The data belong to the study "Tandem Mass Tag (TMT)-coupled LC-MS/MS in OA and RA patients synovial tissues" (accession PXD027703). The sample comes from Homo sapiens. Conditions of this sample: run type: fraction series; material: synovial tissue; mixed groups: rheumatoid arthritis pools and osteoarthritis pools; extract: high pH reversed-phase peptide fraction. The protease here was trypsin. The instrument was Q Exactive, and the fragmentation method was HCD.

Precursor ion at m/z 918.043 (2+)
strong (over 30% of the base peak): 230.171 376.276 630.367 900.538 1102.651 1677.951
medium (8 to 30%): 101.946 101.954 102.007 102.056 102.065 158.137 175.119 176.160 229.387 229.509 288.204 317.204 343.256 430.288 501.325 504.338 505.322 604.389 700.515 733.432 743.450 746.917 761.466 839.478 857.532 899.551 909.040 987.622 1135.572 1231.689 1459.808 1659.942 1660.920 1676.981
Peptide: [TMT6plex]-LK[TMT6plex]GTEDEVEK[TMT6plex]
Confidence: 95%
Could also be: none close
PTMs: a TMT 6/10/11-plex tag on the N-terminus, a TMT 6/10/11-plex tag on K2 and a TMT 6/10/11-plex tag on K10; Theoretical neutral mass: 1834.0656 Da; Explained intensity: 40%; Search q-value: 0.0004; Source protein: Tropomyosin beta chain (TPM2, P07951); Taxon: Homo sapiens; Stretches of unproven order: G3-E5
Peak assignments:
102.056 Imm-E
230.171 tag ion
343.256 b1
376.276 y1
505.322 y2
604.389 y3
700.515 b2
733.432 y4
746.917 y9++
909.040 parent-H2O++
987.622 b5
1102.651 b6
1135.572 y8
1231.689 b7
1459.808 b9